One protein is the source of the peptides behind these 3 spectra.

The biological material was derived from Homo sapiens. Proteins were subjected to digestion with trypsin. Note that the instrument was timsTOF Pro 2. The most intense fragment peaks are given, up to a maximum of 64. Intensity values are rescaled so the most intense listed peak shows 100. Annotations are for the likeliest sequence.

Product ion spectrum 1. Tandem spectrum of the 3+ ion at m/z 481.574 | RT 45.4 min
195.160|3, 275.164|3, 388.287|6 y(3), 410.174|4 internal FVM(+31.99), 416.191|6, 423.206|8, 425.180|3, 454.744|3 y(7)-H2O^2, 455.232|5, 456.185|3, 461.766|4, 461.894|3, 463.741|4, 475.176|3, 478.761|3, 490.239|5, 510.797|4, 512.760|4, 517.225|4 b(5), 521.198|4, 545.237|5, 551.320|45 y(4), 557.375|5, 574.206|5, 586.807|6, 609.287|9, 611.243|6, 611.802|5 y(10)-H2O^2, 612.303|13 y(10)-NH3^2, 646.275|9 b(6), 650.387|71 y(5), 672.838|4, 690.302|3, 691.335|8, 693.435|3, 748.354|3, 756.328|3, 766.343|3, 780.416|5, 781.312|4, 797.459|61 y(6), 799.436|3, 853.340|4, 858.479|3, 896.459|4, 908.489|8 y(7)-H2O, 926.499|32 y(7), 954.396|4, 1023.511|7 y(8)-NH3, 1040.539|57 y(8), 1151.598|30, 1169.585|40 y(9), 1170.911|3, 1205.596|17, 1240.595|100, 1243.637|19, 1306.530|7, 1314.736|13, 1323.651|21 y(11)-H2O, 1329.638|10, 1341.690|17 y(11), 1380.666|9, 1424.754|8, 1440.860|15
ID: TTAENEFVM(+31.99)LKK
Reliability: 0.90

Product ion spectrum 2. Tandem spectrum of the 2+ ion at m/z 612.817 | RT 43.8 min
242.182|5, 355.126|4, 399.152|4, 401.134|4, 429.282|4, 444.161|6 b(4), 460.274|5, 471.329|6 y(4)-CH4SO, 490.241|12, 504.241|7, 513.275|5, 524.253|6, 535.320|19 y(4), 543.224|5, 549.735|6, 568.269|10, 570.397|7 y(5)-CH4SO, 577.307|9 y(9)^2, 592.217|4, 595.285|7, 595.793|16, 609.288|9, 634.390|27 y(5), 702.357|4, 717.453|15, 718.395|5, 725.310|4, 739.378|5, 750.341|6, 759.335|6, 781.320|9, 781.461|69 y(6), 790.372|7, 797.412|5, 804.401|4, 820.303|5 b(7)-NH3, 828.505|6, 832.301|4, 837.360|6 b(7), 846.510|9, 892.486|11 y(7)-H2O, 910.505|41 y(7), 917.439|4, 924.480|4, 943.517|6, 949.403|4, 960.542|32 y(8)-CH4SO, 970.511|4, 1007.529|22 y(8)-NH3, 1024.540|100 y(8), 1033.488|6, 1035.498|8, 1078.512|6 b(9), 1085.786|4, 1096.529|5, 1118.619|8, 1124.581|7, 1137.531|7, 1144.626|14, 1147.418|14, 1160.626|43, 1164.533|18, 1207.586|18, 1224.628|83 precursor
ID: AENEFVM(+15.99)LKK
Reliability: 0.99

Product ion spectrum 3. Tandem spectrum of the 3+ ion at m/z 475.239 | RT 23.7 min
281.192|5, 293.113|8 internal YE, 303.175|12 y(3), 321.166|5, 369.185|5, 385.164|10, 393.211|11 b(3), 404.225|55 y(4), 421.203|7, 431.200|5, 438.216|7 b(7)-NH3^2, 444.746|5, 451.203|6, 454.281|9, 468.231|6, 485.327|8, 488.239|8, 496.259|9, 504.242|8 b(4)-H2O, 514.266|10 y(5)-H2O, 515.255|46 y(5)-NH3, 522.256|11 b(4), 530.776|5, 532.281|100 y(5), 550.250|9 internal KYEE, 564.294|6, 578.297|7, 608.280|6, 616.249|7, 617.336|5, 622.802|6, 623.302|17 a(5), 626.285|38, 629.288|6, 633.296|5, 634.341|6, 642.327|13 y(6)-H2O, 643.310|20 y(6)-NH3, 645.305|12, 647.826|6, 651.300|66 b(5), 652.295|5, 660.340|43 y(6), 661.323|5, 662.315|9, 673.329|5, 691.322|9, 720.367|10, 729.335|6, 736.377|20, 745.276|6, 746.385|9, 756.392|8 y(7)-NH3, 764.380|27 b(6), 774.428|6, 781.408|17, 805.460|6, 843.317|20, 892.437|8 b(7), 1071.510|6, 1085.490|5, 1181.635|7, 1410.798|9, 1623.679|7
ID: TKYEELQQTAGR
Reliability: 0.99

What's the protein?
Keratin, type II cytoskeletal 5 (KRT5, P13647).

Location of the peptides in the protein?
TTAENEFVMLKK (266-277), AENEFVMLKK (268-277), TKYEELQQTAGR (363-374).

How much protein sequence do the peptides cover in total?
Of 590 residues, they cover 24 (4%).